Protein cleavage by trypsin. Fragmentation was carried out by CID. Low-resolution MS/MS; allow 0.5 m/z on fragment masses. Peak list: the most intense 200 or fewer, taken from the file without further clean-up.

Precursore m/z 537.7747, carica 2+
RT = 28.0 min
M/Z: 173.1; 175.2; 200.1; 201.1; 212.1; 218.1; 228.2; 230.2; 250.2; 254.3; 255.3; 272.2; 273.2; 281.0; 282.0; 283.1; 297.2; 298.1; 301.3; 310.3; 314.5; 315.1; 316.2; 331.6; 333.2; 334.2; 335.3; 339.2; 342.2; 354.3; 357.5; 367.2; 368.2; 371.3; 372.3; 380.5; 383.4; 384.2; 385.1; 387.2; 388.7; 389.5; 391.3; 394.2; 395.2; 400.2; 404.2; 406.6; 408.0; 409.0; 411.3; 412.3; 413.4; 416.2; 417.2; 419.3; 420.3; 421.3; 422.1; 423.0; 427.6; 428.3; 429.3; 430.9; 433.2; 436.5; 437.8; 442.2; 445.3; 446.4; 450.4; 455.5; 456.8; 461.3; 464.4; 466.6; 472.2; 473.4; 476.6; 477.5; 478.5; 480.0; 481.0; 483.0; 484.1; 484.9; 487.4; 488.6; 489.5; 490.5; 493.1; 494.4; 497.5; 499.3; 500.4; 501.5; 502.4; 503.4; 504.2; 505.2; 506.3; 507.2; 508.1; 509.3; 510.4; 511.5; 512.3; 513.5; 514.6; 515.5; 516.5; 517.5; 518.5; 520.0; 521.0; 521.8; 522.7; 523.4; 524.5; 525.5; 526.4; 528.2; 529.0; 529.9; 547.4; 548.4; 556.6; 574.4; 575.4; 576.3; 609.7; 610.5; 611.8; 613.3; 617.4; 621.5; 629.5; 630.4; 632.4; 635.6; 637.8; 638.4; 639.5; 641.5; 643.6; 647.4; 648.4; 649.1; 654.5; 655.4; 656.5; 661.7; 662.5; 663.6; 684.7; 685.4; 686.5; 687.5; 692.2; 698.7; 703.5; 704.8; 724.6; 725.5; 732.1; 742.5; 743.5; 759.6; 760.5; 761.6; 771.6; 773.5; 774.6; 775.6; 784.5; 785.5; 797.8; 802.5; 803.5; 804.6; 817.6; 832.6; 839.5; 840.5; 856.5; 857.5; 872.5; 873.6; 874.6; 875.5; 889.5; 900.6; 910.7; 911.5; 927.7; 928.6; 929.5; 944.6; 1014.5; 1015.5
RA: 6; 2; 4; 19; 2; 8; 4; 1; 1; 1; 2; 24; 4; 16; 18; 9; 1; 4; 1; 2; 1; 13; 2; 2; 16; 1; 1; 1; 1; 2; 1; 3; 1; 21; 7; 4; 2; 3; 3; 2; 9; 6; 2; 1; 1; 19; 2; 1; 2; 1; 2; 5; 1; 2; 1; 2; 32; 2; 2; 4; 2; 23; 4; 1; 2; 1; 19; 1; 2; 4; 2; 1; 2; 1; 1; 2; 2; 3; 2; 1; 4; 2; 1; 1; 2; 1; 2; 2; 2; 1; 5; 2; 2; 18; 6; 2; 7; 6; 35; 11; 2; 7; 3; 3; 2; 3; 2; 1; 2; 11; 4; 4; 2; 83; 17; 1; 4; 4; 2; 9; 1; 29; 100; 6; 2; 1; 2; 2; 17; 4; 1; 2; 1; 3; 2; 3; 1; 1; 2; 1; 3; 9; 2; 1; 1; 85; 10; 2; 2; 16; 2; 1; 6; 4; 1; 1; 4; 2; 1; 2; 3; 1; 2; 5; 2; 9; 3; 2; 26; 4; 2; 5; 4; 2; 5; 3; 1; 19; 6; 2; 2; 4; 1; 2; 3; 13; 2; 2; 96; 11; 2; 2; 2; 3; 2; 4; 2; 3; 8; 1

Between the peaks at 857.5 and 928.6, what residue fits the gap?
The observed gap, 71.1, agrees with the residue mass of alanine (A), 71.0.

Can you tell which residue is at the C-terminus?
Lysine (K).

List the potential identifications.
AENINLSDAK
Confidence: near certain
Alternatives: nothing close

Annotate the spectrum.
201.1 is b2, 218.1 is y2, 298.1 is b3-NH3, 315.1 is b3, 333.2 is y3, 400.2 is a4, 411.3 is b4-NH3, 420.3 is y4, 421.3 is y4 iso1, 428.3 is b4, 429.3 is b4 iso1, 437.8 is y8²⁺, 529.0 is p-H2O²⁺, 638.4 is b6-NH3, 639.5 is b6-NH3 iso1, 647.4 is y6, 648.4 is y6 iso1, 655.4 is b6, 656.5 is b6 iso1, 725.5 is b7-NH3, 742.5 is b7, 760.5 is y7, 761.6 is y7 iso1, 840.5 is b8-NH3, 856.5 is y8-H2O, 857.5 is b8, 874.6 is y8, 875.5 is y8 iso1, 911.5 is b9-NH3, 928.6 is b9, 929.5 is b9 iso1